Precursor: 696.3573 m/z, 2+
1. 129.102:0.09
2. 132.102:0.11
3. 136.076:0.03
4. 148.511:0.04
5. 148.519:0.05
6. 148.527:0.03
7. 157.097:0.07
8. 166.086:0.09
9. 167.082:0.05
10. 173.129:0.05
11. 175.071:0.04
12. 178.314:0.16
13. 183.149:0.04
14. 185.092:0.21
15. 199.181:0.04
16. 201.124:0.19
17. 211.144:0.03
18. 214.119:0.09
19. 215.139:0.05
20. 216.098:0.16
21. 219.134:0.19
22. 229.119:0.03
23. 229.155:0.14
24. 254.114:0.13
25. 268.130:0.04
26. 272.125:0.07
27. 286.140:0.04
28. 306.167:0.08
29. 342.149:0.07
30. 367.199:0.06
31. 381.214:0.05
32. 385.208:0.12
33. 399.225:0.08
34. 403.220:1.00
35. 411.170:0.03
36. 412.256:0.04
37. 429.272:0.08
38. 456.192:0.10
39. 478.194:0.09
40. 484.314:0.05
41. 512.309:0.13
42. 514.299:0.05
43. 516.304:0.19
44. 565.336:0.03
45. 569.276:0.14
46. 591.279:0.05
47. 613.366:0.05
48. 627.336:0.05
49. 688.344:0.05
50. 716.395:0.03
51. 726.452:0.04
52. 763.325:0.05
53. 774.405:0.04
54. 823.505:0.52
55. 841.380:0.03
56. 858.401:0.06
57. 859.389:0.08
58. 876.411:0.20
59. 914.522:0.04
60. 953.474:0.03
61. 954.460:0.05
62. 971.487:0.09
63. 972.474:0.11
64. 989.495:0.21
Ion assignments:
| m/z | ion |
|---|---|
| 132.102 | y1 |
| 219.134 | y2 |
| 306.167 | y3 |
| 403.220 | y4 |
| 516.304 | y5 |
| 914.522 | y9 |
| 216.098 | b2 |
| 478.194 | b4 |
| 763.325 | b7 |
| 876.411 | b8 |
| 989.495 | b9 |
| 201.124 | y2-H2O |
| 385.208 | y4-H2O |
| 858.401 | b8-H2O |
| 859.389 | b8-NH3 |
| 971.487 | b9-H2O |
| 972.474 | b9-NH3 |
| 157.097 | int(PS-CO) |
| 167.082 | int(PS-H2O) |
| 175.071 | int(SS) |
| 183.149 | int(LP-CO) |
| 185.092 | int(PS) |
| 211.144 | int(LP) |
| 215.139 | int(TL) |
| 254.114 | int(PSS-H2O) |
| 268.130 | int(PST-H2O) |
| 272.125 | int(PSS) |
| 286.140 | int(PST) |
| 399.225 | int(PSTL) |
| 512.309 | int(PSTLL) |
Peptide matches:
1. TNFDPSTLLPSSL (confidence 0.99)
Monoisotopic mass: 1390.6980 Da | Error: +1.5 ppm | Explained intensity: 61% | Backbone bonds with an ion: 8 of 12 | Organism: Homo sapiens | Neutral mass: 1390.700 Da | Order not fixed by the main ion series: T1-N2, F3-D4, P5-T7

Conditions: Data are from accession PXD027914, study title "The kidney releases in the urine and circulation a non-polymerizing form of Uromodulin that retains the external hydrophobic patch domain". Sample organism: Homo sapiens. The sample: method: Orbitrap Fusion Lumos, chymotrypsin digest, EThcD. Proteins were digested with chymotrypsin. The experiment used HCD for fragmentation.